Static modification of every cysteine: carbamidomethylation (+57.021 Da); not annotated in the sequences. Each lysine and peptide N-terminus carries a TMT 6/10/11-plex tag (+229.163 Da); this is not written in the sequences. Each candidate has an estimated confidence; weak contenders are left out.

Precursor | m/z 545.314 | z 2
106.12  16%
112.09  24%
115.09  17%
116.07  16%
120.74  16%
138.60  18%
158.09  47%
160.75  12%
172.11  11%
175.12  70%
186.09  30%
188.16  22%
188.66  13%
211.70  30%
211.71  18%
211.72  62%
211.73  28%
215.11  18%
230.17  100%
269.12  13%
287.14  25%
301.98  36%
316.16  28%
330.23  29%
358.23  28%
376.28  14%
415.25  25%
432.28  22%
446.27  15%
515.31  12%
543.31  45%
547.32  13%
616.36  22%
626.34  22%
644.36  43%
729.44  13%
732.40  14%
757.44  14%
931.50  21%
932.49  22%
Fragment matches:
175.12  y1
446.27  y4
547.32  y5
732.40  y7
358.23  b1
415.25  b2
543.31  b3
644.36  b4
757.44  b5
158.09  y1-NH3
215.11  y2-NH3
316.16  y3-NH3
626.34  b4-H2O
330.23  a1
515.31  a3
616.36  a4
729.44  a5
186.09  int(GQ)
269.12  int(GQT-H2O)
287.14  int(GQT)
112.09  immonium R-NH3
230.17  whole tag
Assignment: QGQTLTGR
Probability correct: 99%
Monoisotopic mass: 1088.6141 Da; Matched intensity: 62%; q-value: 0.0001; Source protein: Probable histone-arginine methyltransferase CARMER (Art4, Q9VH48)

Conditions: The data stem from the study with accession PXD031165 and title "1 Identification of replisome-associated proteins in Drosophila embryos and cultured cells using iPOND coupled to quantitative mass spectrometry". Sample species: Drosophila melanogaster. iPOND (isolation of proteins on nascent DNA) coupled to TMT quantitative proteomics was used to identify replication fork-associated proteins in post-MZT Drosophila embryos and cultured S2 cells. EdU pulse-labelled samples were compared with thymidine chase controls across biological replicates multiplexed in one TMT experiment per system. Sample conditions: material: whole embryos; time: 3-5 h after egg laying (post-MZT); extract: iPOND streptavidin pull-down of EdU-labelled nascent chromatin; multiplexed conditions: EdU pulse and thymidine chase replicates. The enzyme used for digestion was trypsin. Note that fragmentation was by HCD.